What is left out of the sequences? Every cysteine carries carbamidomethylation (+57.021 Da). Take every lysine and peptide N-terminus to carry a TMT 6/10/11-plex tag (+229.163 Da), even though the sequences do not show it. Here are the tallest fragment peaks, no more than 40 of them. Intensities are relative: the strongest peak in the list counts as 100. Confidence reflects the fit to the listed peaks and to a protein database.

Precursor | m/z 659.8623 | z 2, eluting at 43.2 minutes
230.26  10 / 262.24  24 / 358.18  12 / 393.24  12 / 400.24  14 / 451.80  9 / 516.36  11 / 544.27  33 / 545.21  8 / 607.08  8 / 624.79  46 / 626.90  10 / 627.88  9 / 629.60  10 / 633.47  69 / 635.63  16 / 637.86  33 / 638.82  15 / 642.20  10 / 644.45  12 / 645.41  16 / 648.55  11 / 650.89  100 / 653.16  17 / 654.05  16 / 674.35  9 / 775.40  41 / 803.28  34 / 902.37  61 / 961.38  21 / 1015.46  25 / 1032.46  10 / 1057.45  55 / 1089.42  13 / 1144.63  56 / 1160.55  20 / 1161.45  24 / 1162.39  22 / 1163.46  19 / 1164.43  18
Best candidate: GAGETSAVLER (99%)
PTMs: only the fixed ones | Precursor mass error: +0.7 ppm | Bond coverage: 8 of 10 | Taxon: Mus musculus | Measured neutral mass: 1317.710 Da | Stretches of unproven order: G3-E4, S6-A7
Annotated peaks:
230.26  10 "?" / 262.24  24 "?" / 358.18  12 "b2" / 393.24  12 "?" / 400.24  14 "y3-NH3" / 451.80  9 "?" / 516.36  11 "y4 or a4" / 544.27  33 "b4" / 545.21  8 "b4 13C" / 607.08  8 "?" / 624.79  46 "?" / 626.90  10 "?" / 627.88  9 "?" / 629.60  10 "?" / 633.47  69 "?" / 635.63  16 "?" / 637.86  33 "?" / 638.82  15 "?" / 642.20  10 "?" / 644.45  12 "?" / 645.41  16 "b5" / 648.55  11 "?" / 650.89  100 "prec-H2O(2+)" / 653.16  17 "?" / 654.05  16 "?" / 674.35  9 "y6" / 775.40  41 "y7" / 803.28  34 "b7" / 902.37  61 "b8" / 961.38  21 "y9" / 1015.46  25 "b9" / 1032.46  10 "y10" / 1057.45  55 "?" / 1089.42  13 "?" / 1144.63  56 "b10" / 1160.55  20 "?" / 1161.45  24 "?" / 1162.39  22 "?" / 1163.46  19 "?" / 1164.43  18 "?"

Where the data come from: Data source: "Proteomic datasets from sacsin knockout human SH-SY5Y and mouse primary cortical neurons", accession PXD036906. Sample species: Mus musculus. The proteins underwent trypsin digestion. Fragmentation = CID. MS2 resolution: low (0.5 m/z tolerance).